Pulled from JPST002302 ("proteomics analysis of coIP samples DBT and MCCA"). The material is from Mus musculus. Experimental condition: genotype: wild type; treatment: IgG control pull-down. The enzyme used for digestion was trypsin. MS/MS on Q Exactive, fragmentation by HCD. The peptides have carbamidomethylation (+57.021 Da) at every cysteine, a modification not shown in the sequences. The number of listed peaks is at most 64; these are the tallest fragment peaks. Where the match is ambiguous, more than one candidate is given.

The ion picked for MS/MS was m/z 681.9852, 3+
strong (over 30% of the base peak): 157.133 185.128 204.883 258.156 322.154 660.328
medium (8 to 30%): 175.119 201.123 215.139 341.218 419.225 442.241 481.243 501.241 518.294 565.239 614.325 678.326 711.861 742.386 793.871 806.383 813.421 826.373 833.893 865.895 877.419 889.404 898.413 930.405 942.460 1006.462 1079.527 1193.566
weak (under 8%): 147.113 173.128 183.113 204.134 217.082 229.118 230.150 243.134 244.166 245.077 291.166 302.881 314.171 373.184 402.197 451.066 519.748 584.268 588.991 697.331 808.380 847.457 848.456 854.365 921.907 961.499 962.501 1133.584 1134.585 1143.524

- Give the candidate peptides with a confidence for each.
  #1 ALEDETKNHEAQIQDM(+15.99)R	0.99

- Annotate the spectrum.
  157.13,a2
175.12,y1
185.13,b2
258.16,y2-CH4SO
314.17,b3
322.15,y2
373.18,y3-CH4SO
501.24,y4-CH4SO
519.75,b9^2
565.24,y4
584.27,b10^2
614.33,y5-CH4SO
678.33,y5
742.39,y6-CH4SO
806.38,y6
808.38,y13^2
813.42,y7-CH4SO
833.89,y14-CH4SO^2
865.90,y14^2
877.42,y7
898.41,y15-CH4SO^2
921.91,y15-NH3^2
930.41,y15^2
942.46,y8-CH4SO
1006.46,y8
1079.53,y9-CH4SO
1143.52,y9
1193.57,y10-CH4SO
Probably co-isolated: EVATNSELVQSGK, charge 2, m/z 681.35; its peaks: y1 147.11, y2 204.13, b2 229.12, y3 291.17, y4 419.23, y5 518.29, y8 847.46, y9 961.50, y11 1133.58